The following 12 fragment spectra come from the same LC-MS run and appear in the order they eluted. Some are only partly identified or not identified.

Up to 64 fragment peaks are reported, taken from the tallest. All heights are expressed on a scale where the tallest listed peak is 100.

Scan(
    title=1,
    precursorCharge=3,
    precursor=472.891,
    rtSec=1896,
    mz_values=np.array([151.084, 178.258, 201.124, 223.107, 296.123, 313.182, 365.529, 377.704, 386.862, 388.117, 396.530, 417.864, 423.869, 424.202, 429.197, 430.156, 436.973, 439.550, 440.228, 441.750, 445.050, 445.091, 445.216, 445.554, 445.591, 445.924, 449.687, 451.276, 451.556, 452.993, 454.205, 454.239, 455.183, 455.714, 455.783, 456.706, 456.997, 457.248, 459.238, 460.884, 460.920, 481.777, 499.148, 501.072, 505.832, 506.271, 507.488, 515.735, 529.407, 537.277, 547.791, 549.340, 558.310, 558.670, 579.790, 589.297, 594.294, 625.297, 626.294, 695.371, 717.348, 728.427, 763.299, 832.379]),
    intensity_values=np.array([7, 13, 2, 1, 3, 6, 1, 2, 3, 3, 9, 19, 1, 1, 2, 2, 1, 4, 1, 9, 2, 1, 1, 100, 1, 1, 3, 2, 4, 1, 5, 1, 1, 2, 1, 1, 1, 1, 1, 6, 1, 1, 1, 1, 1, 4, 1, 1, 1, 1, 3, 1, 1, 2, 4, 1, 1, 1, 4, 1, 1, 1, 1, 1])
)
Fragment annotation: 313.182 y4²⁺, 377.704 y5²⁺, 441.750 y6²⁺, 506.271 y7²⁺, 579.790 y8²⁺, 386.862 y8³⁺, 626.294 b9²⁺, 547.791 y8-CH4SO²⁺, 388.117 b3-H2O, 451.556 precursor-CH4SO³⁺
Likeliest peptide: EEM[Oxidation]EKERRFF
Conf.: fairly confident
PTMs: oxidation on M3
Theoretical neutral mass: 1415.6503 Da
Observed mass: 1415.651 Da
Stretches of unproven order: R7-F9

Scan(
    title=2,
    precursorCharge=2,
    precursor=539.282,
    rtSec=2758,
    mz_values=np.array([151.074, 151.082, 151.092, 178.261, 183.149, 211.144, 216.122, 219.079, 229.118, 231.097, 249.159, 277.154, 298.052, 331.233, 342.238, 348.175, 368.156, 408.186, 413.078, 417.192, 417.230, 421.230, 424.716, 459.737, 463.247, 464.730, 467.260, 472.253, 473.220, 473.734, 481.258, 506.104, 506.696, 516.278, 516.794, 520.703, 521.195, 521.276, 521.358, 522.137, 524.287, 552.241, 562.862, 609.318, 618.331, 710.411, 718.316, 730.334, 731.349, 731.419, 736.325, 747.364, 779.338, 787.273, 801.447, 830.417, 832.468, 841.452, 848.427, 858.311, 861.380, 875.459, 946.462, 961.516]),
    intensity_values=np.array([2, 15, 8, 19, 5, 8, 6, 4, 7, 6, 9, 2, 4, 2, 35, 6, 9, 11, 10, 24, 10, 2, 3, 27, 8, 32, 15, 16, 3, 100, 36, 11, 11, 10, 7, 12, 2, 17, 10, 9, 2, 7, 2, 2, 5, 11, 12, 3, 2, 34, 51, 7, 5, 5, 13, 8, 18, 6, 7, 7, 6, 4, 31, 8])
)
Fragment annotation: 342.238 y3, 710.411 y7, 231.097 b2, 368.156 b3, 552.241 b5, 736.325 b7, 417.192 b8²⁺, 946.462 b9, 473.734 b9²⁺, 718.316 b7-H2O, 408.186 b8-H2O²⁺, 464.730 b9-H2O²⁺, 183.149 internal PL-CO, 211.144 internal PL
Likeliest peptide: TEHPSPSPLL
Conf.: confident
PTMs: none
Theoretical neutral mass: 1076.5502 Da
Observed mass: 1076.549 Da
Stretches of unproven order: T1-E2, P4-S5, P6-S7

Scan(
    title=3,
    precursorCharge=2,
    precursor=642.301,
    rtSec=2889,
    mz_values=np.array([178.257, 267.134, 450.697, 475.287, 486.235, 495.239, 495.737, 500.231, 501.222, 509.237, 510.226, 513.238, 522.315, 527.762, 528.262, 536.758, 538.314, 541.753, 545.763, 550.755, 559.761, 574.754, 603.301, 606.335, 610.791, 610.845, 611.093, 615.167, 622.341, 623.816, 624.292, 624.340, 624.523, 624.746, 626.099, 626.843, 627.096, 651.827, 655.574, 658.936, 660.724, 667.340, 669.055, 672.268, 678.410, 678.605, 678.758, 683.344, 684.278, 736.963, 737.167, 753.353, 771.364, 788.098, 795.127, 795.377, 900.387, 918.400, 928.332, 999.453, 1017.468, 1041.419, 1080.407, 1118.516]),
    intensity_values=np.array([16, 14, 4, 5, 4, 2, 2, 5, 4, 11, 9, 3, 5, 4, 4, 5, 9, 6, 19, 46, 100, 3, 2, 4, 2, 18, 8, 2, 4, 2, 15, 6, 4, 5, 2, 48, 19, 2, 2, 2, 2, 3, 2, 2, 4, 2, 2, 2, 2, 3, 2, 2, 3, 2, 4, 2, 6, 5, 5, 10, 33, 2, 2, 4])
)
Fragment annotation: 267.134 y2, 513.238 y4, 771.364 b6, 918.400 b7, 1017.468 b8, 509.237 b8²⁺, 1118.516 b9, 559.761 b9²⁺, 753.353 b6-H2O, 900.387 b7-H2O, 450.697 b7-H2O²⁺, 999.453 b8-H2O, 500.231 b8-H2O²⁺, 550.755 b9-H2O²⁺
Likeliest peptide: EEQRVEM[Oxidation]VTF
Conf.: fairly confident
PTMs: oxidation on M7
Theoretical neutral mass: 1282.5864 Da
Observed mass: 1282.587 Da
Stretches of unproven order: E1-E6

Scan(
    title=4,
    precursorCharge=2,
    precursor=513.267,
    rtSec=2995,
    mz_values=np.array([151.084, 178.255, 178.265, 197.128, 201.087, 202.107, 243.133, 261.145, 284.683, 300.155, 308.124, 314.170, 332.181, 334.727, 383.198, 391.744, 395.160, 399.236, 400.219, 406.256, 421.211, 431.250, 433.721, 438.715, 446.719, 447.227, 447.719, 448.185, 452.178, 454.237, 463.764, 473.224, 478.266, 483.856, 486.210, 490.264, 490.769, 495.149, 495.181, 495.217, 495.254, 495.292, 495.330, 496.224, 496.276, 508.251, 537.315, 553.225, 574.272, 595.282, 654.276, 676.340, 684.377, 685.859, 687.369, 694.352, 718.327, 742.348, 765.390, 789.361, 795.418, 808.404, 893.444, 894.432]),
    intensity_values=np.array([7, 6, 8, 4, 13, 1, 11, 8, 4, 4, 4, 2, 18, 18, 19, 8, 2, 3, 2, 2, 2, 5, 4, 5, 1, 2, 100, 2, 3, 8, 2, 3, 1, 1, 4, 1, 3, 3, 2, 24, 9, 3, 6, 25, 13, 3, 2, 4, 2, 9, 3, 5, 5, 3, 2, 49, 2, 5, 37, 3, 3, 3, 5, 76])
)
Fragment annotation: 261.145 y2, 332.181 y3, 431.250 y4, 508.251 b4, 595.282 b5, 694.352 b6, 765.390 b7, 383.198 b7²⁺, 894.432 b8, 447.719 b8²⁺, 243.133 y2-H2O, 314.170 y3-H2O, 676.340 b6-H2O, 438.715 b8-H2O²⁺, 201.087 internal AE, 300.155 internal VAE
Likeliest peptide: HEQLSVAEI
Conf.: confident
PTMs: none
Theoretical neutral mass: 1024.5189 Da
Observed mass: 1024.519 Da
Stretches of unproven order: H1-L4

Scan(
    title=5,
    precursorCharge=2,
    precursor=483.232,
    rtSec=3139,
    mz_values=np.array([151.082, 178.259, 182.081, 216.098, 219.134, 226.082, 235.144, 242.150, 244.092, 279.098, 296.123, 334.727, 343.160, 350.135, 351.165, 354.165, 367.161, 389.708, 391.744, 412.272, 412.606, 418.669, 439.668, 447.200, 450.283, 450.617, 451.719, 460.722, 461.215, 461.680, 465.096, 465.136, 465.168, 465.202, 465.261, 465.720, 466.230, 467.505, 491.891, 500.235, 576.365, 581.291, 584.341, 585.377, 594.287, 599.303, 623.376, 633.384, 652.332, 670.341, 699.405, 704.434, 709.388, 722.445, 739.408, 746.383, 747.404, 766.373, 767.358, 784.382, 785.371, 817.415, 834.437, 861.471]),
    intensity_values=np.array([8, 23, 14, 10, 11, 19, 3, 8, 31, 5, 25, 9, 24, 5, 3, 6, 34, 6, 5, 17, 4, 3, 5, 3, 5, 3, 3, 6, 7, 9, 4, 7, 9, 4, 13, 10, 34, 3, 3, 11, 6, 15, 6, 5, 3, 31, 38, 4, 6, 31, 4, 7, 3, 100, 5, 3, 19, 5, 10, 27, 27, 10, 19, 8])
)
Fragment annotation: 182.081 y1, 296.123 y2, 367.161 y3, 466.230 y4, 594.287 y5, 500.235 b4, 599.303 b5, 670.341 b6, 784.382 b7, 279.098 y2-NH3, 350.135 y3-NH3, 354.165 b3-H2O, 581.291 b5-H2O, 652.332 b6-H2O, 766.373 b7-H2O, 767.358 b7-NH3
Likeliest peptide: EELQVANY
Conf.: confident
PTMs: none
Theoretical neutral mass: 964.4502 Da
Observed mass: 964.449 Da
Stretches of unproven order: E1-L3
Probable co-eluting peptide: NEVKIYSL, 2+, precursor 483.27. Ions: 219.134 y2, 244.092 b2, 343.160 b3, 584.341 b5, 623.376 y5, 722.445 y6, 747.404 b6, 834.437 b7

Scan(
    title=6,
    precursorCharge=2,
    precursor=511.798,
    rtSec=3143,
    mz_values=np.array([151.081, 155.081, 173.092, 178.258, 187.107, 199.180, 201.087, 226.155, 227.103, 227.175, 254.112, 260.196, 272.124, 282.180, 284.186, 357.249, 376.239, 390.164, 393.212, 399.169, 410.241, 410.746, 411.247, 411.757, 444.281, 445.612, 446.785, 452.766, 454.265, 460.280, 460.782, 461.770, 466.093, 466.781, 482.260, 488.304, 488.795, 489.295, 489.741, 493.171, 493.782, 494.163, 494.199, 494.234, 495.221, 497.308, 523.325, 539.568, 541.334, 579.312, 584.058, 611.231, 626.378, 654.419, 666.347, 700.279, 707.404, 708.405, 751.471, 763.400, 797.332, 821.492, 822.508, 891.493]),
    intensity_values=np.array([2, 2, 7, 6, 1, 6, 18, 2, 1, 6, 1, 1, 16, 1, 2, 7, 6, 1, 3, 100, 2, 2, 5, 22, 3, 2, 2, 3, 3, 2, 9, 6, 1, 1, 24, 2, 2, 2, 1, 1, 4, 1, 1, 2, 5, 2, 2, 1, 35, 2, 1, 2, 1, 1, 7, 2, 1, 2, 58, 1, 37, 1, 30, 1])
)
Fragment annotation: 260.196 y2, 357.249 y3, 444.281 y4, 541.334 y5, 654.419 y6, 751.471 y7, 376.239 y7²⁺, 822.508 y8, 411.757 y8²⁺, 201.087 b2, 272.124 b3, 482.260 b5, 579.312 b6, 666.347 b7, 763.400 b8, 891.493 b9, 523.325 y5-H2O, 254.112 b3-H2O, 173.092 a2, 454.265 a5, 226.155 internal PK, 282.180 internal APL, 410.241 internal PSPK
Likeliest peptide: AEAPLPSPKL
Conf.: confident
PTMs: none
Theoretical neutral mass: 1021.5808 Da
Observed mass: 1021.581 Da
Stretches of unproven order: A1-E2

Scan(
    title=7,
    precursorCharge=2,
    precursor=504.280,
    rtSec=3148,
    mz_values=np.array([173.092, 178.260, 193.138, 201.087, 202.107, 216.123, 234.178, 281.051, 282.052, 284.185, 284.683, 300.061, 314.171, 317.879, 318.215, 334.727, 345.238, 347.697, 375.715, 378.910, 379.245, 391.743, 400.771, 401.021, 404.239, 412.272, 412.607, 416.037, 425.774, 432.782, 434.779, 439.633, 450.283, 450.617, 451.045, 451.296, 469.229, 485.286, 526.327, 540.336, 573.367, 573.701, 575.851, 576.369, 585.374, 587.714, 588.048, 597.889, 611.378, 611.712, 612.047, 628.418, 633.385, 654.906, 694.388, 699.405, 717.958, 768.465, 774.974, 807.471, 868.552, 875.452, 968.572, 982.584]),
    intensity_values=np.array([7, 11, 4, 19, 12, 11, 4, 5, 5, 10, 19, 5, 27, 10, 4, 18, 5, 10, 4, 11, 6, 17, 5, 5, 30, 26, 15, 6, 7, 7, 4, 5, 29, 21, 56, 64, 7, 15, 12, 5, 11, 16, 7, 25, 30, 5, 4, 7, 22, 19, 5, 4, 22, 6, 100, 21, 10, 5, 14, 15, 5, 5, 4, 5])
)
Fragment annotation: 694.388 y7, 347.697 y7²⁺, 807.471 y8, 404.239 y8²⁺, 201.087 b2, 314.171 b3, 173.092 a2
Likeliest peptide: AELPASVHAL
Conf.: tentative
Observed mass: 1006.545 Da

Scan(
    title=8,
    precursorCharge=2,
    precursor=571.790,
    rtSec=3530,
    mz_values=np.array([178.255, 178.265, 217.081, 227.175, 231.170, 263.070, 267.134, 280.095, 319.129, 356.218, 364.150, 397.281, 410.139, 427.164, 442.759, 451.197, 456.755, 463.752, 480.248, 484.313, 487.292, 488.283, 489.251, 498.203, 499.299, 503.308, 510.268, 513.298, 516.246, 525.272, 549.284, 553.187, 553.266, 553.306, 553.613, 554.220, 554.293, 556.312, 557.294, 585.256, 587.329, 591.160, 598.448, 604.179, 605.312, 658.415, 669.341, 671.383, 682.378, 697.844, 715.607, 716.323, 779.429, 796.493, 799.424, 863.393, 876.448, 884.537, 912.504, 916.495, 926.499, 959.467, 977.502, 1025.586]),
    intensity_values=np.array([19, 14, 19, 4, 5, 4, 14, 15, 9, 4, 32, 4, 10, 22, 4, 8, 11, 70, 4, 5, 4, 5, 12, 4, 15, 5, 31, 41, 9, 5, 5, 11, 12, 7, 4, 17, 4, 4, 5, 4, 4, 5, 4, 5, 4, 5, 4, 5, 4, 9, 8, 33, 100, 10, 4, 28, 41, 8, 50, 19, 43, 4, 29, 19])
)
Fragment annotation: 267.134 y2, 682.378 y6, 779.429 y7, 926.499 y8, 463.752 y8²⁺, 217.081 b2, 364.150 b3, 876.448 b8, 977.502 b9, 489.251 b9²⁺, 480.248 b9-H2O²⁺
Likeliest peptide: SEFPSKSITF
Conf.: confident
PTMs: none
Theoretical neutral mass: 1141.5655 Da
Observed mass: 1141.565 Da
Stretches of unproven order: S1-E2, S5-I8

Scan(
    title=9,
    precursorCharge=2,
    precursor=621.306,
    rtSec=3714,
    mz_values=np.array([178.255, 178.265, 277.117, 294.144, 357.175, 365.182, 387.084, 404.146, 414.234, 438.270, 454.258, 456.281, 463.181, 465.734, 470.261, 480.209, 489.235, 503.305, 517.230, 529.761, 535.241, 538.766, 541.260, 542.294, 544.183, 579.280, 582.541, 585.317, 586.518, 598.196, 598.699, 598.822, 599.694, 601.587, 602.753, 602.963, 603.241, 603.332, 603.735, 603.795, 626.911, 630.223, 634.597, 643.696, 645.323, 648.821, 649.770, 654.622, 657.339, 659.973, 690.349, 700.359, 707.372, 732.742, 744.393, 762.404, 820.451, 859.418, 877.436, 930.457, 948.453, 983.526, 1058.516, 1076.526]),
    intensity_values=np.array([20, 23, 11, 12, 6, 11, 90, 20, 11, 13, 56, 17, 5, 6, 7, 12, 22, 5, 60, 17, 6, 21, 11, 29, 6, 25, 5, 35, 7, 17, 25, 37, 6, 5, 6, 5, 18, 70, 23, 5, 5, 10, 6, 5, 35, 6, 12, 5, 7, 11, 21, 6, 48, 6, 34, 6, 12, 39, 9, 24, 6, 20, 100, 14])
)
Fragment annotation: 294.144 y2, 365.182 y3, 480.209 y4, 579.280 y5, 707.372 y6, 820.451 y7, 983.526 y8, 535.241 b4, 762.404 b6, 877.436 b7, 1076.526 b9, 538.766 b9²⁺, 277.117 y2-NH3, 463.181 y4-NH3, 690.349 y6-NH3, 404.146 b3-H2O, 517.230 b4-H2O, 645.323 b5-H2O, 744.393 b6-H2O, 859.418 b7-H2O, 930.457 b8-H2O, 465.734 b8-H2O²⁺, 1058.516 b9-H2O, 529.761 b9-H2O²⁺, 414.234 internal KVDA, 456.281 internal LKVD
Likeliest peptide: EEYLKVDAQF
Conf.: confident
PTMs: none
Theoretical neutral mass: 1240.5976 Da
Observed mass: 1240.597 Da
Stretches of unproven order: none

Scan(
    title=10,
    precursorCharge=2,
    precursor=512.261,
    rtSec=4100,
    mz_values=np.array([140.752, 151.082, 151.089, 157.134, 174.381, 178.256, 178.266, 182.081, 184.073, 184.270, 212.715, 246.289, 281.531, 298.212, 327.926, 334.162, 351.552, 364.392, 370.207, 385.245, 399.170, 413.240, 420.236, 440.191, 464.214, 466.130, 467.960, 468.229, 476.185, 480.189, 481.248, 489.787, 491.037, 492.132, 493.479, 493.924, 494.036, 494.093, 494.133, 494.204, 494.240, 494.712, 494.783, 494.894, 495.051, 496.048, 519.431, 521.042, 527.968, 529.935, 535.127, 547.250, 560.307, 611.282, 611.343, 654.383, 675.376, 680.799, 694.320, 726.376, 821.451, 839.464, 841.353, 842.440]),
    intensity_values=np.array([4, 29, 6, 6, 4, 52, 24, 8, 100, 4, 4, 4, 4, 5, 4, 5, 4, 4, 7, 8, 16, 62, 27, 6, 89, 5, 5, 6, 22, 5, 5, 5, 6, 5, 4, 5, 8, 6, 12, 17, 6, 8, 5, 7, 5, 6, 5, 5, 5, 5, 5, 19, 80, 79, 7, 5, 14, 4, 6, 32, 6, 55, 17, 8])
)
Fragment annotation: 182.081 y1, 464.214 y4, 611.282 y5, 413.240 b4, 560.307 b5, 842.440 b8, 385.245 a4
Likeliest peptide: IEAVFPGQY
Conf.: fairly confident
PTMs: none
Theoretical neutral mass: 1022.5073 Da
Observed mass: 1022.507 Da
Stretches of unproven order: I1-V4, P6-Q8
Probable co-eluting peptide: FEGNVFM[Oxidation]Y, 2+, precursor 511.72. Ions: 476.185 y3, 547.250 b5, 694.320 b6, 841.353 b7

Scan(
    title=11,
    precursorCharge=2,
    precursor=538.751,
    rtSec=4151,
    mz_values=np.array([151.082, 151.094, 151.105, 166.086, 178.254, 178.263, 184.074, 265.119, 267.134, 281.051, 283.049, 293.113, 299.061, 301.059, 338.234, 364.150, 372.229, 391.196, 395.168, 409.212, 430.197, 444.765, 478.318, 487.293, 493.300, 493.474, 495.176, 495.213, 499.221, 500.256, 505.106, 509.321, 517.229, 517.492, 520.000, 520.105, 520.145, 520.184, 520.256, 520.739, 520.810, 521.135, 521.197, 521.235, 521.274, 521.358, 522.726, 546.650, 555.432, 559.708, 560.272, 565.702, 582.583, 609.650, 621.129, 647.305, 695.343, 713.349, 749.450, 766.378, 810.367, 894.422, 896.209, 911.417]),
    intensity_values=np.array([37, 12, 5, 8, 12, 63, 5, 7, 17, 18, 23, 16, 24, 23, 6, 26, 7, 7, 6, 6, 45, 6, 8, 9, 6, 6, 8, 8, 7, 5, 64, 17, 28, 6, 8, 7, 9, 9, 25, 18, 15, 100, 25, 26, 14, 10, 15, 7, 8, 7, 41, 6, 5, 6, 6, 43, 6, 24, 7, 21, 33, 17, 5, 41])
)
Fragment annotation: 166.086 y1, 267.134 y2, 430.197 y3, 517.229 y4, 713.349 y6, 293.113 b2, 364.150 b3, 560.272 b5, 647.305 b6, 810.367 b7, 911.417 b8, 499.221 y4-H2O, 695.343 y6-H2O, 766.378 y7-H2O, 265.119 a2
Likeliest peptide: YEAPVSYTF
Conf.: confident
PTMs: none
Theoretical neutral mass: 1075.4862 Da
Observed mass: 1075.487 Da
Stretches of unproven order: Y1-E2, P4-V5

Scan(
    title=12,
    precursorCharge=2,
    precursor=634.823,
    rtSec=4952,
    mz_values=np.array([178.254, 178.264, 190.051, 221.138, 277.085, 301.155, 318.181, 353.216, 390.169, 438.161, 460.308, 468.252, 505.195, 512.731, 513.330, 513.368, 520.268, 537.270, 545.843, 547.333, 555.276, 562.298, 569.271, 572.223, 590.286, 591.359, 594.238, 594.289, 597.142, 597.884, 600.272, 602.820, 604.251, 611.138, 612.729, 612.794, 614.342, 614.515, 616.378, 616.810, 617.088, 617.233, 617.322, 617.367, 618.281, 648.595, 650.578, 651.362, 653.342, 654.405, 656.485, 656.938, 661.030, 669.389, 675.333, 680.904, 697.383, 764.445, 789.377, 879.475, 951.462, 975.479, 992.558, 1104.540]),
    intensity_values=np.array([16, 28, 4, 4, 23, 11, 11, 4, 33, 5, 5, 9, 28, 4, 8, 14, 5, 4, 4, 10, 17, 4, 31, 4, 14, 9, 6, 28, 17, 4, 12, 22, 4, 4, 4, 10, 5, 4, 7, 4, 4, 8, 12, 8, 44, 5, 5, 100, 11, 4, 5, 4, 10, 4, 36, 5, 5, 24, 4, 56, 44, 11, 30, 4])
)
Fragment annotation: 318.181 y2, 651.362 y5, 764.445 y6, 879.475 y7, 992.558 y8, 277.085 b2, 390.169 b3, 505.195 b4, 618.281 b5, 951.462 b8, 569.271 b9²⁺, 600.272 b5-H2O, 590.286 a5, 602.820 precursor-CH4SO²⁺, 520.268 internal PHVW
Likeliest peptide: M[Oxidation]EIDIPHVWL
Conf.: confident
PTMs: oxidation on M1
Theoretical neutral mass: 1267.6271 Da
Observed mass: 1267.631 Da
Stretches of unproven order: M1-E2, P6-V8

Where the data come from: organism=Homo sapiens. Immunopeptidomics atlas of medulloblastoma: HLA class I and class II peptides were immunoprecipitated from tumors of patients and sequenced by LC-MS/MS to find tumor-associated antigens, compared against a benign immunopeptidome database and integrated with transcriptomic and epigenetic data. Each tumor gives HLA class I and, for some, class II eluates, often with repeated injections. Sample conditions: material: brain tumor tissue; clinical group: medulloblastoma; extract: HLA class I immunoprecipitation (W6/32). No protease digestion was performed before the peptides were measured. Run on Orbitrap Fusion Lumos, fragmented with CID.